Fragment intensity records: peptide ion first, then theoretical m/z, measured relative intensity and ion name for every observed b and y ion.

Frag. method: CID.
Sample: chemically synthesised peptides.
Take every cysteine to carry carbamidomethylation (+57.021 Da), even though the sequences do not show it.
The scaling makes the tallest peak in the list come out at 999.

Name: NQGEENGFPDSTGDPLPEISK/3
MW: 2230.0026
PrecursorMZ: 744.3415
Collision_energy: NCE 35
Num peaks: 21
243.109 51 b2
392.234 128 y7²⁺
429.173 51 b4
558.215 77 b5
573.324 307 y5
629.812 102 y12²⁺
672.258 77 b6
678.338 999 y13²⁺
686.408 51 y6
729.280 179 b7
780.383 26 y15²⁺
783.461 487 y7
837.404 26 y16²⁺
876.348 666 b8
898.488 77 y8
901.926 77 y17²⁺
955.509 154 y9
966.447 51 y18²⁺
994.958 615 y19²⁺
1088.428 26 b10
1355.669 77 y13

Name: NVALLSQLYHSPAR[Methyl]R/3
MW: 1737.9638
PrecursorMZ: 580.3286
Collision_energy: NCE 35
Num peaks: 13
214.119 50 b2
285.156 50 b3
398.240 20 b4
450.744 20 y7²⁺
507.286 20 y8²⁺
511.324 20 b5
513.326 80 y4
571.315 100 y9²⁺
614.831 90 y10²⁺
671.373 190 y11²⁺
726.414 10 b7
727.915 220 y12²⁺
763.434 999 y13²⁺

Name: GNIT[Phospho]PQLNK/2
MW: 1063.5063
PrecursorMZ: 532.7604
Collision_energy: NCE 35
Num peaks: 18
172.072 160 b2
251.653 10 y4²⁺
261.156 270 y2
285.156 180 b3
300.179 20 y5²⁺
374.240 220 y3
390.686 30 y6²⁺
447.228 509 y7²⁺
466.170 250 b4
502.298 160 y4
504.250 200 y8²⁺
563.223 10 b5
599.351 999 y5
691.281 80 b6
780.365 739 y6
804.365 230 b7
893.449 160 y7
918.408 140 b8

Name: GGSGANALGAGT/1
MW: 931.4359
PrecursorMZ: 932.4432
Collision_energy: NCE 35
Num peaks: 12
418.230 47 y5
444.184 24 b6
489.267 71 y6
515.221 94 b7
603.310 82 y7
628.305 317 b8
674.347 12 y8
685.326 223 b9
731.368 35 y9
756.363 835 b10
813.385 999 b11
818.400 71 y10

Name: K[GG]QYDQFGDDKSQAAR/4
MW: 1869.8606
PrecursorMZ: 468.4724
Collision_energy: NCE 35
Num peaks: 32
175.119 20 y1
186.106 10 b2²⁺
246.156 30 y2
316.490 60 y9³⁺
317.193 100 y3
325.151 80 b4²⁺
330.693 70 y6²⁺
365.512 639 y10³⁺
371.204 150 b2
388.206 310 y7²⁺
389.180 470 b5²⁺
408.199 90 y11³⁺
445.252 679 y4
446.541 120 y12³⁺
447.202 70 b10³⁺
462.714 20 b6²⁺
474.231 799 y9²⁺
491.225 80 b7²⁺
500.895 140 y13³⁺
518.899 10 b12³⁺
532.284 500 y5
534.267 60 b3
542.578 10 b13³⁺
543.581 10 y14³⁺
547.765 999 y10²⁺
548.738 529 b8²⁺
611.794 50 y11²⁺
649.294 100 b4
660.379 30 y6
750.839 10 y13²⁺
775.406 10 y7
777.353 240 b5